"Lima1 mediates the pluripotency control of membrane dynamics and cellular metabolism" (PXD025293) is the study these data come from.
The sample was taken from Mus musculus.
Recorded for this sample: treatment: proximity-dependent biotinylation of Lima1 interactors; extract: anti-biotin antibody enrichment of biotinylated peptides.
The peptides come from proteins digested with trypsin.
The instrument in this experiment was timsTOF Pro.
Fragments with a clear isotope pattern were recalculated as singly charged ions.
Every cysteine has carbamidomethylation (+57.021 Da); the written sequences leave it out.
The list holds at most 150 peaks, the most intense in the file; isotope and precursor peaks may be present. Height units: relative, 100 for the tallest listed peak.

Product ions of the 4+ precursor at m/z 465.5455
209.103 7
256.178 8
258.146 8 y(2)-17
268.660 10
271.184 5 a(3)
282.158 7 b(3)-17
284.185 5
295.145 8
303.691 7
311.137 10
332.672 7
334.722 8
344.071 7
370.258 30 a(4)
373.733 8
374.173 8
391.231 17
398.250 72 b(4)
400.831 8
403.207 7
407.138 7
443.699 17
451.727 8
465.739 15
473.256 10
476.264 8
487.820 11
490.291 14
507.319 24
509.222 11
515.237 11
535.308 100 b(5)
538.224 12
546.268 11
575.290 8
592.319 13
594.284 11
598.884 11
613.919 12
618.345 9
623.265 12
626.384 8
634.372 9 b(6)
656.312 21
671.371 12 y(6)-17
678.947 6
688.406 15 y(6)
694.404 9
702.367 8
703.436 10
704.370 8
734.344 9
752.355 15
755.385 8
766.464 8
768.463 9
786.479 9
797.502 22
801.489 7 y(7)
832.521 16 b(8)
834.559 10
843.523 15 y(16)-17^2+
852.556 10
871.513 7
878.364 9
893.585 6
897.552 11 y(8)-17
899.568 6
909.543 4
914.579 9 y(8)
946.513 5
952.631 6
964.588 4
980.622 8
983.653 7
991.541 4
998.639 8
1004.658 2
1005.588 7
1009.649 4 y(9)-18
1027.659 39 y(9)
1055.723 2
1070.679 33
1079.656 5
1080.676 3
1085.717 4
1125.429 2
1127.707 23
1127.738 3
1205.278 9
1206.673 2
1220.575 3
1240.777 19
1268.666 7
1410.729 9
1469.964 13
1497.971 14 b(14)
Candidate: RAAVHVVVLLLRGLSQK
ID confidence: 99%
Modified residues: none; Molecular formula: C84H151N27O20; Calculated mass: 1858.1629 Da; Mass error: -5.4 ppm; Protein match: Transport and Golgi organization protein 6 homolog (Tango6, Q8C3S2); Residues: 1002-1018; Species: Mus musculus